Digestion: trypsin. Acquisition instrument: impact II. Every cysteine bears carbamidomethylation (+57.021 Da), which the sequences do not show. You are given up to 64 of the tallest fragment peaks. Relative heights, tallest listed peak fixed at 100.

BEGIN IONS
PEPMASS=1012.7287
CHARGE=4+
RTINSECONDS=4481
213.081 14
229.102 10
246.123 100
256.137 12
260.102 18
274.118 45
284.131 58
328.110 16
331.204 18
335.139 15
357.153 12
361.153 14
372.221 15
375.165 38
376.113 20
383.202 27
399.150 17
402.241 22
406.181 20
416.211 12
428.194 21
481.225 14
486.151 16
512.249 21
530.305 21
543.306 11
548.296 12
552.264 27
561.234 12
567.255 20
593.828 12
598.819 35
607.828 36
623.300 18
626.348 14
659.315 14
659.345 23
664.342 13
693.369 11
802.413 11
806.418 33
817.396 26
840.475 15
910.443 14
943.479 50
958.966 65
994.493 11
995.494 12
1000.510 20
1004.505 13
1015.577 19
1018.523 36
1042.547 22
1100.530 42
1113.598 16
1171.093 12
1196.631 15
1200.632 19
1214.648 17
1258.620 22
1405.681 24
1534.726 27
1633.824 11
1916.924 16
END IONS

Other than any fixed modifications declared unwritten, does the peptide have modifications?
None to report.

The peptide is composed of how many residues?
Peptide length = 35 residues.

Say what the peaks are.
246.123 = a2+, 274.118 = b2+, 331.204 = y3+, 357.153 = b3-H2O+, 361.153 = int. TMQ, 375.165 = b3+, 399.150 = int. DPDA, 402.241 = y4+, 416.211 = int. TADK, 428.194 = b4-H2O+, 512.249 = y13+++, 530.305 = y5+, 548.296 = b10-H2O++, 561.234 = b5+, 567.255 = int. PDAPW, 598.819 = b11-H2O++, 607.828 = b11++, 659.315 = int. PWVEF, 659.345 = y6+, 664.342 = b12-H2O++, 806.418 = y7+, 817.396 = y14++, 910.443 = y15++, 943.479 = y8+, 958.966 = y16++, 994.493 = y17++, 1000.510 = b9+, 1042.547 = y9+, 1100.530 = y19++, 1113.598 = b10+, 1196.631 = b11-H2O+, 1214.648 = b11+, 1258.620 = y11+, 1405.681 = y12+, 1534.726 = y13+, 1633.824 = y14+, 1916.924 = y16+

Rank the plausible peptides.
  CITADKPLTLTMQMEDPDAPWVEFSEVHFEQAGVR | 98%